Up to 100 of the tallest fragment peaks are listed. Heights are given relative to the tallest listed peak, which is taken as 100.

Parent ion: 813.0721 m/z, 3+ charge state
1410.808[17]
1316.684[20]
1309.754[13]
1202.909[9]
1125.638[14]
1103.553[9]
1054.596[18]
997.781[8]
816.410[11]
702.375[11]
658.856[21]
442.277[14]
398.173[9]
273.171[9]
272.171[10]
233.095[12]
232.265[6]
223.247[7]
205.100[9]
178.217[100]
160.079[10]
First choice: MTDGYSGSDLTALAK(+114.04)DAALGPIR, highly likely, 90%
Modified residues: a diglycine remnant of ubiquitin on K15 | Error: -0.4 ppm | Bonds covered: 6 of 22 | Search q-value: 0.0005
Fragment assignments: y9 1054.596; y13 1410.808; y4 442.277; y10 1125.638; y12 1309.754; b2 233.095; a2 205.100

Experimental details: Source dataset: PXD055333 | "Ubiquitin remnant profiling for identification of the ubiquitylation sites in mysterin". Sample species: Homo sapiens. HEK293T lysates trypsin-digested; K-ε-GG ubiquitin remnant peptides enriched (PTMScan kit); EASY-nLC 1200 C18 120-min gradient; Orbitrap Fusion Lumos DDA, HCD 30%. The protease used was trypsin. Spectra from Orbitrap Fusion Lumos, fragmentation method HCD.